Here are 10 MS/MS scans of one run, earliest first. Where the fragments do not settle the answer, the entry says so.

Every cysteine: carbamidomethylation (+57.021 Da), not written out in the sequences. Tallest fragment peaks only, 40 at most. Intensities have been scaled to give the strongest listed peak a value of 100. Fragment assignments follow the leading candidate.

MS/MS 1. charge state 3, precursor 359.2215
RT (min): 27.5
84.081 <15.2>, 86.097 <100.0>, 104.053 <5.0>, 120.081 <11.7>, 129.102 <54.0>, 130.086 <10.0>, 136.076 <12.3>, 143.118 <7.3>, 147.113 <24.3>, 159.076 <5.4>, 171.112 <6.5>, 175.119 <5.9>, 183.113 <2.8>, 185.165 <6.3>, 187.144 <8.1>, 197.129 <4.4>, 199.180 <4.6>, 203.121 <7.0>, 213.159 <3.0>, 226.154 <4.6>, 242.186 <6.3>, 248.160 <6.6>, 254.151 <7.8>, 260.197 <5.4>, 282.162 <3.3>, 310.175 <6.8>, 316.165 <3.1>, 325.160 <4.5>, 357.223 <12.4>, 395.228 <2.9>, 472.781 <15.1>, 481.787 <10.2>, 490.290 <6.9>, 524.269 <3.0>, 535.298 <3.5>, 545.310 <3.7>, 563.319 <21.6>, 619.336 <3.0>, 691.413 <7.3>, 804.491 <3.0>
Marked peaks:
147.113	y1 +K
563.319	y5
282.162	y5++
804.491	y7 +KI
171.112	b2 +GI
129.102	y1-H2O
130.086	y1-NH3
254.151	b3-H2O
143.118	a2
242.186	internal KI
84.081	immonium K-NH3
86.097	immonium L/I
120.081	immonium F
Ranked matches:
1. GITKIFP(ox)GVK (prob. 35%)

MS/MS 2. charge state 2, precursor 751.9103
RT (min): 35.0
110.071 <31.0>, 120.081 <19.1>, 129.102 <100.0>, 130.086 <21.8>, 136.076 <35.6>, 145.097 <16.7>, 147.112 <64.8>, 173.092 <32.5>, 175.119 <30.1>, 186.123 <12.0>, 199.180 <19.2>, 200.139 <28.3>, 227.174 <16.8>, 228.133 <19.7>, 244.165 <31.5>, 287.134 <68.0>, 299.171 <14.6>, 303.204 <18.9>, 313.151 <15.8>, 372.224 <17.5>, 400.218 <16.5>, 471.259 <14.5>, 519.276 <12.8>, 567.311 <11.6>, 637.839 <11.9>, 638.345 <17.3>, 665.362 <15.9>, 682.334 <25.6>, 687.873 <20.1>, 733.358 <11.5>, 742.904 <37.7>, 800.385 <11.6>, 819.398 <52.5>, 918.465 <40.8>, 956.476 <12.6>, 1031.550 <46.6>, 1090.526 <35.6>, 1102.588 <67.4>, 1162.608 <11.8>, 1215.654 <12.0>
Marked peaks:
147.112	y1 +K
303.204	y3 +GV
519.276	y5 +TD
682.334	y6 +Y
819.398	y7 +H
918.465	y8 +V
1031.550	y9 +L
1102.588	y10 +A
665.362	y12++ +NI
173.092	b2 +TA
287.134	b3 +N
400.218	b4 +I
471.259	b5 +A
129.102	y1-H2O
130.086	y1-NH3
567.311	b6-NH3
145.097	a2
372.224	a4
200.139	internal NI-CO
228.133	internal NI
299.171	internal ANI
110.071	immonium H
136.076	immonium Y
Ranked matches:
1. TANIALVHYTDGVK as its M+1 isotope (prob. 99%)
Explained intensity: 70%
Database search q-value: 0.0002

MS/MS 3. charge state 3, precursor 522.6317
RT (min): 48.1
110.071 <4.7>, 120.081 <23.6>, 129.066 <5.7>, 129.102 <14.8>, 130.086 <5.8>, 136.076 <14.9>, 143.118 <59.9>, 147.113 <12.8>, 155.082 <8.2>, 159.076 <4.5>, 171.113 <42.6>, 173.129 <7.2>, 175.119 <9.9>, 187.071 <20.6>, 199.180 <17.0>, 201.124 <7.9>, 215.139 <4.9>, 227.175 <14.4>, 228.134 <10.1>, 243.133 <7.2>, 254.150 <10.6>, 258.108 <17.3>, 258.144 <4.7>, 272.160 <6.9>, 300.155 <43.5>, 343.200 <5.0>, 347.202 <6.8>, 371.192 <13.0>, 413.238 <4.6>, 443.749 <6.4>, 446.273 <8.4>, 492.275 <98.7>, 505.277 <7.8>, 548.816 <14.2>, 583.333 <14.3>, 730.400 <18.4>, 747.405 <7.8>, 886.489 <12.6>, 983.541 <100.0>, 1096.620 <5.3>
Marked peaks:
347.202	y3 +SAR(me)
446.273	y4 +V
583.333	y5 +H
730.400	y6 +F
886.489	y8 +GV
443.749	y8++
492.275	y9++ +P
1096.620	y10 +L
548.816	y10++
171.113	b2 +VA
228.134	b3 +G
143.118	a2
129.066	internal AG
155.082	internal PG
159.076	internal SA
187.071	internal GE
199.180	internal LL-CO
215.139	internal EL-CO
227.175	internal LL
243.133	internal EL
254.150	internal PGV
258.108	internal AGE
258.144	internal VSA
300.155	internal GEL
371.192	internal AGEL
413.238	internal GELL
110.071	immonium H
120.081	immonium F
Ranked matches:
1. VAGELLPGVFHVSAR(me) (prob. 50%)

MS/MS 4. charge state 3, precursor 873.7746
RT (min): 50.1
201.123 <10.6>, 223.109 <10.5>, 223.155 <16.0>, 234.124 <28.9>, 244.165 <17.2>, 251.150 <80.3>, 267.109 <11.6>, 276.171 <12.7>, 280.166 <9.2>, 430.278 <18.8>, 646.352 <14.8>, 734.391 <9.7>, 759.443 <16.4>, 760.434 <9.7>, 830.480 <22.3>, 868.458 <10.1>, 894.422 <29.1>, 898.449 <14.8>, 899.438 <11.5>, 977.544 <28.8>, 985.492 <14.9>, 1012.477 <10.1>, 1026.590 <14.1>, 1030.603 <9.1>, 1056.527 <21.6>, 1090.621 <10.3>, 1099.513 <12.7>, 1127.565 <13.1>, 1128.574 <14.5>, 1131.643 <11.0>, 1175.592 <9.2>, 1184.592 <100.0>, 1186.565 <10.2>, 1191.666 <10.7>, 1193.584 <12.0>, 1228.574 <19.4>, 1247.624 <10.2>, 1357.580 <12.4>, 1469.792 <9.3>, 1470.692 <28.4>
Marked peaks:
430.278	y4
646.352	y6 +TD
759.443	y7 +L
830.480	y8 +A
977.544	y9 +F
1090.621	y10 +L
1191.666	y11 +T
1469.792	y13 +DY
1184.592	y22++
251.150	b2 +IH
899.438	y16-NH3++
1127.565	y21-NH3++
1175.592	y22-H2O++
223.155	a2
Ranked matches:
1. IHPGENVGCGKDYTLFALTDGVVR as its M+1 isotope (prob. 90%)
Explained intensity: 49%
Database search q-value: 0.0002

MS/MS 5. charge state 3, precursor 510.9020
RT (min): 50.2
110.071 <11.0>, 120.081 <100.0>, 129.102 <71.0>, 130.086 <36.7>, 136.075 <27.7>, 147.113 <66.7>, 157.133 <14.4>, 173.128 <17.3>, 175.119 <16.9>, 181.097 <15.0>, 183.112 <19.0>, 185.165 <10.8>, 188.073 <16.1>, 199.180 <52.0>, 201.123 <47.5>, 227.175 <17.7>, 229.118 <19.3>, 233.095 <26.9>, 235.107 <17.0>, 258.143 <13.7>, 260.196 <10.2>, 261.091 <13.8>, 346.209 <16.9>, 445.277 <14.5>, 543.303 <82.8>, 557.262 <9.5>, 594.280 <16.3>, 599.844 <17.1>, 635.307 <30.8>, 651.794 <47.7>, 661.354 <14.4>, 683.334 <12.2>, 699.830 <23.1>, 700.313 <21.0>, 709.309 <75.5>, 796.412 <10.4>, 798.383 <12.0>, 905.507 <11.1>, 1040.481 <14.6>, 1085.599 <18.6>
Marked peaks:
147.113	y1 +K
346.209	y3 +AQ
445.277	y4 +V
661.354	y6 +SE
1040.481	y9 +DE(na)L
594.280	y10++ +F
651.794	y11++ +D
709.309	y12++ +D
229.118	b2 +LD
129.102	y1-H2O
130.086	y1-NH3
258.143	y2-NH3
201.123	a2
120.081	immonium F
Ranked matches:
1. LDDFDELSEVAQK with a sodium ion in place of a proton (+21.982 Da); the site is not settled (prob. 90%)
Source protein: Carboxypeptidase A2 (CPA2, P48052)
Location: 323-335
Species: Homo sapiens

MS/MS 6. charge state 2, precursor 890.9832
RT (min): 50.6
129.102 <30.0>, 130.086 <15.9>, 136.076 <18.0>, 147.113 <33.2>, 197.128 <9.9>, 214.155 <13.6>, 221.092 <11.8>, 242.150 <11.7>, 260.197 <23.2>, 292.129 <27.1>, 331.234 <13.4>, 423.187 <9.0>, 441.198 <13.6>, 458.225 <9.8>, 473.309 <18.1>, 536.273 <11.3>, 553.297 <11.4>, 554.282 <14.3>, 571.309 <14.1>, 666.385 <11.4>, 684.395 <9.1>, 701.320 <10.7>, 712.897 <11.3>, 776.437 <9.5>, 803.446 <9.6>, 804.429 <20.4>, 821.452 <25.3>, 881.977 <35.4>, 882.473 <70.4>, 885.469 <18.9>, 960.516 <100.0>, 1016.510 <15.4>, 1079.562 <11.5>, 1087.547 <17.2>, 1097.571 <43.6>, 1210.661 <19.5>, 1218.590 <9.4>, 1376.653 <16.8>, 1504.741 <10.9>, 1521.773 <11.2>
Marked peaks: no ion series assigned
Ranked matches: no peptide assigned

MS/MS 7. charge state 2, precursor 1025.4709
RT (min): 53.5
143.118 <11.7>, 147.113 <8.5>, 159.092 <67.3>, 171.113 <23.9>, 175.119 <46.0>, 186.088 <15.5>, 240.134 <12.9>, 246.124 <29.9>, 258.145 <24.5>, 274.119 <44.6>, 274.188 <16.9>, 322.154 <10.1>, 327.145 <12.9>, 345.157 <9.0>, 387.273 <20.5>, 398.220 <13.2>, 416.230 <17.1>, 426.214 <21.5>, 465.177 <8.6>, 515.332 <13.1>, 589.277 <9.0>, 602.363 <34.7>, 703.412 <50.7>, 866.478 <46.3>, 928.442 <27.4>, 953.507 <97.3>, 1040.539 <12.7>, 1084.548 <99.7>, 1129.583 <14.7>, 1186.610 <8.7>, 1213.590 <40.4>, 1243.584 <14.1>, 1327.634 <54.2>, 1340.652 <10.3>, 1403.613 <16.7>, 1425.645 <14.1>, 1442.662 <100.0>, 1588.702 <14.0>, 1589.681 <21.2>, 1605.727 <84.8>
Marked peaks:
175.119	y1 +R
274.188	y2 +V
387.273	y3 +L
515.332	y4 +Q
602.363	y5 +S
703.412	y6 +T
866.478	y7 +Y
953.507	y8 +S
1084.548	y9 +M
1213.590	y10 +E
1327.634	y11 +N
1442.662	y12 +D
1605.727	y13 +Y
171.113	b2 +VA
258.145	b3 +S
1425.645	y12-NH3
1588.702	y13-NH3
240.134	b3-H2O
426.214	b4-H2O
589.277	b5-H2O
143.118	a2
246.124	internal SW-CO
274.119	internal SW
327.145	internal ASW-H2O
345.157	internal ASW
465.177	internal WYD
159.092	immonium W
Ranked matches:
1. VASWYDNEMSYTSQLVR as its M+1 isotope (prob. 99%)
Explained intensity: 84%
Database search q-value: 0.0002

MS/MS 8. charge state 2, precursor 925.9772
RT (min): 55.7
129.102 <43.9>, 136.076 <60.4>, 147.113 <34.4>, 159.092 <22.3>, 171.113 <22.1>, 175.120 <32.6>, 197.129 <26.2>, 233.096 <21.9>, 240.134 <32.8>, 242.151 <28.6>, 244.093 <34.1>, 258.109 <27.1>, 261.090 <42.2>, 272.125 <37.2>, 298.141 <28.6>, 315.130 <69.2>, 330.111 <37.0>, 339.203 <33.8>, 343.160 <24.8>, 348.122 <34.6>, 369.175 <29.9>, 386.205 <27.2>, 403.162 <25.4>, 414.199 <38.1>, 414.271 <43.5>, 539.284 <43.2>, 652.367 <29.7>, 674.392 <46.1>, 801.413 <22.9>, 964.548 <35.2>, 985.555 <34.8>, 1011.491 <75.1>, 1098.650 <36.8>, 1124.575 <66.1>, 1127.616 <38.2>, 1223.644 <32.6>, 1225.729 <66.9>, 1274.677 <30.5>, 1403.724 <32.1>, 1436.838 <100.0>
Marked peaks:
147.113	y1 +K
674.392	y6
1225.729	y11
129.102	y1-H2O
403.162	b4-CH4SO
Ranked matches:
1. GFM(ox)DASPVLLEPIVSMK as its M+1 isotope (prob. 60%)

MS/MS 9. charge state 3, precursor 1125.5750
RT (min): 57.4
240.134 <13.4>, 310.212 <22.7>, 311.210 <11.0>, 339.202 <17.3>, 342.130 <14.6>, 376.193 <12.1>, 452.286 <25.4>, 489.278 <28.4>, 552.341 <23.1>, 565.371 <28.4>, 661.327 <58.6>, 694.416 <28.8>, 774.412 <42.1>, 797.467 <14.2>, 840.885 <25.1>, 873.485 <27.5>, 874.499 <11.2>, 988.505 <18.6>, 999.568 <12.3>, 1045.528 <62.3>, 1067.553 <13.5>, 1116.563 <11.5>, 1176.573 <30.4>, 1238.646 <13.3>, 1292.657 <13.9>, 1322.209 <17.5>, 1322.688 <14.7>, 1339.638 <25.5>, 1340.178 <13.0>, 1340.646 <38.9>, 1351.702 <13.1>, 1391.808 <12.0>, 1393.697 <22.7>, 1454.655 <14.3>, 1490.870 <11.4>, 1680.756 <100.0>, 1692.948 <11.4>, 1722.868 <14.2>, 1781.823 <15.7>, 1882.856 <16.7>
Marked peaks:
376.193	y3 +NSR
489.278	y4 +I
661.327	y6 +GD
774.412	y7 +I
873.485	y8 +V
988.505	y9 +D
1045.528	y10 +G
1176.573	y11 +M
1339.638	y12 +Y
1454.655	y13 +D
1680.756	y15 +PE
840.885	y15++
1781.823	y16 +T
1882.856	y17 +T
240.134	b3 +AAP
339.202	b4 +V
452.286	b5 +L
565.371	b6 +L
694.416	b7 +E
1391.808	b13
1490.870	b14 +V
1692.948	b16 +TT
311.210	a4
310.212	internal PVL
342.130	internal PED
552.341	internal PVLLE
1340.646	y12 iso1
Ranked matches:
1. AAPVLLEPIMKVEVTTPEDYMGDVIGDINSR as its M+2 isotope (prob. 99%)
Explained intensity: 80%
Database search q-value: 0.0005

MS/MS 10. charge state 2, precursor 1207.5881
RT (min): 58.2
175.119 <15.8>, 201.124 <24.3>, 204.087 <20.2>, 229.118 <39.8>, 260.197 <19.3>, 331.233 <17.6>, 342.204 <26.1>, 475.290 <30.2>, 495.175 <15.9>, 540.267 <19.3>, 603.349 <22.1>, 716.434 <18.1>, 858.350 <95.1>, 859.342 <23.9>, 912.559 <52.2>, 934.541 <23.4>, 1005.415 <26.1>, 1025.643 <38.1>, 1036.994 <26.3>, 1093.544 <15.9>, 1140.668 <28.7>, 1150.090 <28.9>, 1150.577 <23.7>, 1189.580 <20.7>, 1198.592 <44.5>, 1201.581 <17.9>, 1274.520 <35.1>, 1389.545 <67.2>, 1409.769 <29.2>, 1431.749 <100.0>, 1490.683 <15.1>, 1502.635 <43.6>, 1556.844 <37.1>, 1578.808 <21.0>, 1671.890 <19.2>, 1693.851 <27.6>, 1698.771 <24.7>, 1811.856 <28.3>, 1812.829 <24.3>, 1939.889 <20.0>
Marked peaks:
260.197	y2 +LK
331.233	y3 +A
475.290	y5 +GS
603.349	y6 +Q
716.434	y7 +I
912.559	y9 +PV
1025.643	y10 +I
1140.668	y11 +D
1409.769	y14 +PGD
1556.844	y15 +F
1693.851	y16 +D(na)
1036.994	y19++ +SEY
1093.544	y20++ +L
1150.090	y21++ +L
229.118	b2 +DL
342.204	b3 +L
858.350	b7
1005.415	b8 +F
1274.520	b11 +PGD
1389.545	b12 +D
1502.635	b13 +I
1698.771	b15 +PV
1811.856	b16 +I
1939.889	b17 +Q
540.267	b5-H2O
201.124	a2
1198.592	p-H2O++
Ranked matches:
1. DLLSEYDFPGDDIPVIQGSALK + a sodium ion in place of a proton (+21.982 Da) (site open) (prob. 90%)

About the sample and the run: Enzyme: trypsin.